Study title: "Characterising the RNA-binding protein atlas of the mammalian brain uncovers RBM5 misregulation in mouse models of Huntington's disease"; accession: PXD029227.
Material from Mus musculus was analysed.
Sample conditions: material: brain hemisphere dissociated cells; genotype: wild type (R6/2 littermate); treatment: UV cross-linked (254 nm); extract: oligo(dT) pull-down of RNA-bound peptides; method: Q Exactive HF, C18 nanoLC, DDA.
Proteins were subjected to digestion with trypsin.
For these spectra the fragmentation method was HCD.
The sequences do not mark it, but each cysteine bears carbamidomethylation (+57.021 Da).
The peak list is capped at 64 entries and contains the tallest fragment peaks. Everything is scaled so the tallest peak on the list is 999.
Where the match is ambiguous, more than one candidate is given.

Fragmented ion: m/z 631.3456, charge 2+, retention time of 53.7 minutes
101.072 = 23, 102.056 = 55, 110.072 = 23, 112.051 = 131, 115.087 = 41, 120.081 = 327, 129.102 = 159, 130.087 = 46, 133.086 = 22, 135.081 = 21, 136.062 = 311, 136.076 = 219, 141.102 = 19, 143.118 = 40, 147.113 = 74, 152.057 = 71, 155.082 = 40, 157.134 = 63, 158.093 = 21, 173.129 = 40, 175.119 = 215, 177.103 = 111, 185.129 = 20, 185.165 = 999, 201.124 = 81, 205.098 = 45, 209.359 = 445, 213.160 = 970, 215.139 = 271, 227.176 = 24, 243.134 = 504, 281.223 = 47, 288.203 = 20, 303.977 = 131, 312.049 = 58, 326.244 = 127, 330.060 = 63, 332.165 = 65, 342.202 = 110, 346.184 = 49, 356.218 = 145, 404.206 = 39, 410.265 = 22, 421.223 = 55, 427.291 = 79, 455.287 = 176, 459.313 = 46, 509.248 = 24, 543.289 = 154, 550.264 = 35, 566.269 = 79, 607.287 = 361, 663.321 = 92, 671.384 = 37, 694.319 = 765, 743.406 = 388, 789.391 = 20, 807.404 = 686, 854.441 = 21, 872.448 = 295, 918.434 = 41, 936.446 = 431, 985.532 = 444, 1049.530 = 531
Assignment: LVLELSGEM[Oxidation]VR
Confidence in the match: high
Monoisotopic mass: 1260.6748 Da; Error: +1.5 ppm; Matched intensity: 73%; Bonds covered: 8 of 10; Protein match: NADH dehydrogenase [ubiquinone] iron-sulfur protein 2, mitochondrial (Ndufs2, Q91WD5); Protein's organism: Mus musculus; Order not shown by the fragments: L1-V2, M9-V10
Peak identities: immonium E (102.06), y1-NH3 (158.09), int(LS-CO) (173.13), y1 (175.12), a2 (185.17), int(LS) (201.12), b2 (213.16), int(LE-CO) (215.14), int(LE) (243.13), b3 (326.24), int(VLE) (342.20), int(LEL) (356.22), y7++ (404.21), y3 (421.22), a4 (427.29), b4 (455.29), y5-CH4SO (543.29), y4 (550.26), y5 (607.29), y6 (694.32), y7-CH4SO (743.41), y7-H2O (789.39), y7 (807.40), y8-CH4SO (872.45), y8-H2O (918.43), y8 (936.45), y9-CH4SO (985.53), y9 (1049.53)